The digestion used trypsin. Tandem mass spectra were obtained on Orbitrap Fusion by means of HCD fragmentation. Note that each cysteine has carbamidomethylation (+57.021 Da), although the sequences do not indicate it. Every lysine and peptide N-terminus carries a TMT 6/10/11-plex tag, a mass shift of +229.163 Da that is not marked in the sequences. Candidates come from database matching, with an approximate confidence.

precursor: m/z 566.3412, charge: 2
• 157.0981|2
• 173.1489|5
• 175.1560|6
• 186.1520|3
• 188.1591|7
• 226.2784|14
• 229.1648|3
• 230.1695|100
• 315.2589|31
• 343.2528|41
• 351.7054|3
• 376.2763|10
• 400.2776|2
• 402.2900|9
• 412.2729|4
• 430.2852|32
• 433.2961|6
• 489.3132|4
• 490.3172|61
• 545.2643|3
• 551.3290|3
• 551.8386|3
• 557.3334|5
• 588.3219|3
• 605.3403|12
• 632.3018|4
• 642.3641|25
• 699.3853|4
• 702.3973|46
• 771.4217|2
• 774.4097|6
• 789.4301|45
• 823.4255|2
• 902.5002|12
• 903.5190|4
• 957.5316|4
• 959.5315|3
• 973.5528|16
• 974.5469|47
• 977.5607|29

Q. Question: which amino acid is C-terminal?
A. It is lysine (K).

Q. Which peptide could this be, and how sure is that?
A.
* LSPDGGK	confident, 98%

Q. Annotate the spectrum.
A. cleaved tag at 230.17; a1 at 315.26; b1 at 343.25; y5++ at 351.71; y1 at 376.28; a2 at 402.29; b2-H2O at 412.27; b2 at 430.29; y2 at 433.30; y3 at 490.32; p-H2O++ at 557.33; y4-NH3 at 588.32; y4 at 605.34; b4 at 642.36; b5 at 699.39; y5 at 702.40; y6-H2O at 771.42; y6 at 789.43